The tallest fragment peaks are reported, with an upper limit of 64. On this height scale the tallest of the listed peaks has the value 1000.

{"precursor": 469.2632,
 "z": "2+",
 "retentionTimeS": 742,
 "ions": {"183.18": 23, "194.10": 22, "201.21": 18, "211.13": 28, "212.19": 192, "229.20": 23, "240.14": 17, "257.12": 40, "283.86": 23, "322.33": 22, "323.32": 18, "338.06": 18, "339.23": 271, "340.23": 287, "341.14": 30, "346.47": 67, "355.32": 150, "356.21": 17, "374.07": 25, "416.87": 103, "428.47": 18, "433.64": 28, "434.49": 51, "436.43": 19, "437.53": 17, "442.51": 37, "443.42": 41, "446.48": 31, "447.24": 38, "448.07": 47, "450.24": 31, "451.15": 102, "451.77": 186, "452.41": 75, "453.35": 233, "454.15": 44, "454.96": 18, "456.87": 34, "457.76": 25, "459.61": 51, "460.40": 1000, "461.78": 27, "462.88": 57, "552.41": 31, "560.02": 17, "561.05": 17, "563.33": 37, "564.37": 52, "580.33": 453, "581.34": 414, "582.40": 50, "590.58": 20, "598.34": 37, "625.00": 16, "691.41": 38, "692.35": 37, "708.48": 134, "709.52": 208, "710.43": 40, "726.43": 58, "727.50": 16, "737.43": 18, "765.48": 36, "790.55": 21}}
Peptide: EVQQLQGK(+8)
Confidence in the match: 99%
Modifications: a heavy SILAC label on K8
Formula: C33[13C]6H68N10[15N]2O14
Matched intensity: 72%
Organism: Mus musculus
Labelled peaks: 211.13 b2-H2O+, 212.19 y2+, 229.20 b2+, 322.33 y3-H2O+, 339.23 b3-H2O+, 340.23 y3+ or b3-NH3+, 355.32 y6++, 453.35 y4+, 454.15 y4+ isotope, 460.40 precursor-H2O++, 563.33 y5-H2O+, 564.37 y5-NH3+, 580.33 b5-H2O+, 581.34 y5+, 582.40 y5+ isotope, 598.34 b5+, 691.41 y6-H2O+, 708.48 b6-H2O+, 709.52 y6+, 710.43 y6+ isotope, 726.43 b6+, 727.50 b6+ isotope, 765.48 b7-H2O+, 790.55 y7-H2O+

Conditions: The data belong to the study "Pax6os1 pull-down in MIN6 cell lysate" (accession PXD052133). This sample is of Mus musculus origin. The sample: strain: MIN6; material: cell lysate; treatment: RNA pull-down; bait: Pax6os1 (heavy) mixed with Slc16a1 3' UTR control (light). Enzymatic digestion was performed using trypsin. Instrument = Orbitrap Fusion; fragmentation = CID. Low-resolution MS/MS; allow 0.5 m/z on fragment masses.